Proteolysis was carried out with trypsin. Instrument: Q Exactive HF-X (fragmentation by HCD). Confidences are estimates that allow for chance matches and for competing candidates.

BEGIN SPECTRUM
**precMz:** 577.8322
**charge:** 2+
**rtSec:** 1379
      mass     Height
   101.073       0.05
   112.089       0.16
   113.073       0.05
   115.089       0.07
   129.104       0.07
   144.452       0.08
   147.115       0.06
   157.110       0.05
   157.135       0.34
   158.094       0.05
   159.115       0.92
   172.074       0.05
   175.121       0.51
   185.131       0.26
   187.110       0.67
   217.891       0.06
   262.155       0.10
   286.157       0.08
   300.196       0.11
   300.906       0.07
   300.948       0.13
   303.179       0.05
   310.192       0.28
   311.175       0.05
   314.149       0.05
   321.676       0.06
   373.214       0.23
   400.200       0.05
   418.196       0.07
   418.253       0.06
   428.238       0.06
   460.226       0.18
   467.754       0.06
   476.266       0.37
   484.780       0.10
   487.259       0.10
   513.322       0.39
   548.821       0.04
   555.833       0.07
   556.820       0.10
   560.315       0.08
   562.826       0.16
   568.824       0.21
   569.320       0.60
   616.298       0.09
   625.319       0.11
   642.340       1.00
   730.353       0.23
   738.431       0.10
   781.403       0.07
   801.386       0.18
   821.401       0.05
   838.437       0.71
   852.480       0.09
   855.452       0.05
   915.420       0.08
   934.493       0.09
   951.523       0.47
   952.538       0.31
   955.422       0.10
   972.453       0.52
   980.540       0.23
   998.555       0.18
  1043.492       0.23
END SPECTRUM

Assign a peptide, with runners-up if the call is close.
SVIGRPQNQR
Confidence: 0.99

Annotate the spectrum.
Q immonium at 101.073, R-NH3 immonium at 112.089, y1-H2O at 157.110, y1-NH3 at 158.094, a2 at 159.115, y1 at 175.121, b2 at 187.110, y2-NH3 at 286.157, b3 at 300.196, y2 at 303.179, y5++ at 321.676, y3-NH3 at 400.200, y7++ at 428.238, y8-NH3++ at 476.266, y8++ at 484.780, b5 at 513.322, precursor-H2O++ at 568.824, precursor-NH3++ at 569.320, y5-NH3 at 625.319, y5 at 642.340, b7 at 738.431, y7-NH3 at 838.437, b8 at 852.480, y8-NH3 at 951.523, b9 at 980.540